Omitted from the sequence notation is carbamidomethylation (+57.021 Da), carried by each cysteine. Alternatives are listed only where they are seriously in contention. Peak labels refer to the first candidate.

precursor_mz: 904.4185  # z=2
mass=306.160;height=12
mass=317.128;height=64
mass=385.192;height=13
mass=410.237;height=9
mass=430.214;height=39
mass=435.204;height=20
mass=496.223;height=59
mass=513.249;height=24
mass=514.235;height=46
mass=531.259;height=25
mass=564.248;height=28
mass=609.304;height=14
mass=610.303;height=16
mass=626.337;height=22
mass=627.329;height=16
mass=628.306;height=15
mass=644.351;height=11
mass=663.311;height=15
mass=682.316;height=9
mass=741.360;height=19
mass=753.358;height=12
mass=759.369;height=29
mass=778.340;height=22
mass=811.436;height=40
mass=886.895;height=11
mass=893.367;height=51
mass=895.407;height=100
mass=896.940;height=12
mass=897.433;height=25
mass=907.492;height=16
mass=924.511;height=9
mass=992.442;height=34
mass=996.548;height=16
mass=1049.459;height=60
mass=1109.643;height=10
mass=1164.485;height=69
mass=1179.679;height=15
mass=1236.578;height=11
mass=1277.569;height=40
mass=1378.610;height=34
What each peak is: y2 +MR at 306.160, y3 +E at 435.204, y4 +E at 564.248, y5 +V at 663.311, y6 +D at 778.340, y7 +D at 893.367, y8 +V at 992.442, y9 +G at 1049.459, y10 +D at 1164.485, y11 +I at 1277.569, y12 +T at 1378.610, b3 +QGM at 317.128, b4 +L at 430.214, b5 +T at 531.259, b6 +I at 644.351, b7 +D at 759.369, b5-18 at 513.249, b5-17 at 514.235, b6-18 at 626.337, b7-18 at 741.360, precursor-18^2 at 895.407
Peptide matches:
- QGMLTIDGVDDVEEMR | 99%
PTMs: none | Chemical formula: C73H122N20O29S2 | Calculated monoisotopic mass: 1806.8128 Da | Precursor neutral mass: 1806.822 Da | Specificity: one end was not made by the enzyme

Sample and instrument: Species: Adineta vaga. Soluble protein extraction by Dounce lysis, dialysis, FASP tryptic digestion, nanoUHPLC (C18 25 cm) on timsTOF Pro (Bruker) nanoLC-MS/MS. Sample details: material: whole animal soluble protein extract. Digestion enzyme: trypsin. MS instrument: timsTOF Pro.